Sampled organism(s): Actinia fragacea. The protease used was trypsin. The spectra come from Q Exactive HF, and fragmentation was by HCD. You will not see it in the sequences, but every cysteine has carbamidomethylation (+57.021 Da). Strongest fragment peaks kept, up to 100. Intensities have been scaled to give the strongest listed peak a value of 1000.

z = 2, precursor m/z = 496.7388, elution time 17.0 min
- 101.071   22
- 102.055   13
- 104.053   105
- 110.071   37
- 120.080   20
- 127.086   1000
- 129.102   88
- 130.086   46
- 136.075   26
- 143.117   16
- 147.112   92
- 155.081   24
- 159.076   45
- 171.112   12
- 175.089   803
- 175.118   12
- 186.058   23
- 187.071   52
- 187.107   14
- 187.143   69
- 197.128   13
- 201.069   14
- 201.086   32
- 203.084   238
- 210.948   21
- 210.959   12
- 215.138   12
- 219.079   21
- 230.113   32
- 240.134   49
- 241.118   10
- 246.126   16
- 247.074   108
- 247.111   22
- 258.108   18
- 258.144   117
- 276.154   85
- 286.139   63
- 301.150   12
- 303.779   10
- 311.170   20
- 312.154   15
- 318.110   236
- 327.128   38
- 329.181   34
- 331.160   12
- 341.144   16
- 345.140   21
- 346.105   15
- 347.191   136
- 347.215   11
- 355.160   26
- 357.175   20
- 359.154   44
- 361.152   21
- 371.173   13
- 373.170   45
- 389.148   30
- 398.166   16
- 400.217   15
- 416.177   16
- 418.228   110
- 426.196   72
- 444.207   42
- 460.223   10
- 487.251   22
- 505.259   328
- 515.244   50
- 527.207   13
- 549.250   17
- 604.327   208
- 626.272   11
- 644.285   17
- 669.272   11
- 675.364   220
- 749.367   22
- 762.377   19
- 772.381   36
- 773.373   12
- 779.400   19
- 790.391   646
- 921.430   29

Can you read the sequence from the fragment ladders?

For precursor m/z 496.7388 and charge 2+: neutral mass 991.463 Da.

y ladder, starting at 19.018 for water plus a proton, read from the C-terminus:
y1 147.112: +128.094 = K
y2 276.154: +129.042 = E
y3 347.191: +71.037 = A
y4 418.228: +71.037 = A
y5 505.259: +87.031 = S
y6 604.327: +99.068 = V
y7 675.364: +71.037 = A
y8 790.391: +115.027 = D
y9 921.430: +131.039 = M
What remains between the final y ion and the whole peptide (MH+)? 71.04 = A

b series, reading in from the N-terminus, initial value a proton (1.007):
b2 203.084: +202.077 = maybe A + M, or D + S, or T + T; order not shown
b3 318.110: +115.026 = D
b4 389.148: +71.038 = A

Sequence matched: AMDAVSAAEK (theoretical mass 991.464 Da).

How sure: 99%
Identified fragments: {"175.089": "a2", "790.391": "y8", "505.259": "y5", "203.084": "b2", "318.110": "b3", "675.364": "y7", "604.327": "y6", "347.191": "y3", "258.144": "y2-H2O", "418.228": "y4", "247.074": "internal MD", "104.053": "imm(M)", "147.112": "y1", "129.102": "y1-H2O", "276.154": "y2", "286.139": "internal DAV", "187.071": "internal DA", "130.086": "y1-NH3", "159.076": "internal SA", "373.170": "internal DAVS", "359.154": "internal SAAE", "772.381": "y8-H2O", "329.181": "y3-H2O", "201.086": "internal AE", "230.113": "internal SAA", "389.148": "b4", "921.430": "y9", "487.251": "y5-H2O", "219.079": "internal MD-CO", "361.152": "a4", "143.117": "internal AV-CO", "400.217": "y4-H2O", "187.107": "internal VS", "102.055": "imm(E)", "171.112": "internal AV"}